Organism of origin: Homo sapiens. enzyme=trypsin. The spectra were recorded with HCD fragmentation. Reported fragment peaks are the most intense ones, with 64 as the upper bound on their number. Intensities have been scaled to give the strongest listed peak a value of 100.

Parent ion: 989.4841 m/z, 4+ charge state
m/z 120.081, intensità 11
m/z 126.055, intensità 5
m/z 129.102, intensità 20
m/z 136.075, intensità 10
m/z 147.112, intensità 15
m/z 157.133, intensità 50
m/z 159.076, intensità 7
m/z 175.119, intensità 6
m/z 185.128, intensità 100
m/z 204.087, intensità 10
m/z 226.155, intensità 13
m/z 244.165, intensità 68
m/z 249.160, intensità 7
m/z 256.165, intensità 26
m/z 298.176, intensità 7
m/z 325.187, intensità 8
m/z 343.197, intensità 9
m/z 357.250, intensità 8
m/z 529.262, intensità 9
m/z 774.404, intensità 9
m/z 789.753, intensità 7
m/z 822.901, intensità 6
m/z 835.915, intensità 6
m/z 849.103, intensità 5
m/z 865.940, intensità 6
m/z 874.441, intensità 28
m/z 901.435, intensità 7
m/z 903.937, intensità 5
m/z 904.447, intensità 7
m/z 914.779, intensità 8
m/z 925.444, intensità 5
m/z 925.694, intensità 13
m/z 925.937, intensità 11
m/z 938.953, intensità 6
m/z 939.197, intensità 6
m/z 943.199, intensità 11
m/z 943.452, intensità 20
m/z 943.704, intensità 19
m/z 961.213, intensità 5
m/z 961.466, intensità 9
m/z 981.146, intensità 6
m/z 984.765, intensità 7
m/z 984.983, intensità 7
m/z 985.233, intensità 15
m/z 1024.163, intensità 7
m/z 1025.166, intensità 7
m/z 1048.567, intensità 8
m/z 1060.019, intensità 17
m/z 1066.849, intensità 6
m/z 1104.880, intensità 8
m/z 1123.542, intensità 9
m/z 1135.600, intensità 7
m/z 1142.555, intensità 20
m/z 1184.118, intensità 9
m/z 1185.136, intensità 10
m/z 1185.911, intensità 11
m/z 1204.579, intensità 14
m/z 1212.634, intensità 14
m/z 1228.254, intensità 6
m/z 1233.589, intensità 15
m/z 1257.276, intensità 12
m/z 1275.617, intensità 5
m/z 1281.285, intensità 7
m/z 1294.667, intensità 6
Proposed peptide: LAASGEGGLQELSGHFENQKVMYGFC[+57.0215]SVKDSQAALPK at M+1
How sure: high
Intensity explained: 65%
Observed mass: 3953.907 Da (M+1 peak)
Stretches of unproven order: L1-A2, G5-E6, G8-L9, S13-V21, Y23-A34
Identified fragments: y1 (147.112) | y2 (244.165) | y3 (357.250) | y15^2+ (835.915) | y16^2+ (901.435) | y25^3+ (943.452) | y26^3+ (981.146) | y27^3+ (1024.163) | y28^3+ (1066.849) | y30^3+ (1123.542) | y33^3+ (1204.579) | y34^3+ (1233.589) | y34^4+ (925.444) | y35^3+ (1257.276) | y35^4+ (943.199) | b2 (185.128) | b3 (256.165) | b4 (343.197) | b6 (529.262) | b22^2+ (1142.555) | y1-H2O (129.102) | y2-H2O (226.155) | b4-H2O (325.187) | a2 (157.133) | p-NH3^4+ (984.983) | internal-AS (159.076) | imm(F) (120.081) | imm(Y) (136.075) | y34^4+ 13C (925.694) | y34^4+ 13C2 (925.937) | p-NH3^4+ 13C (985.233)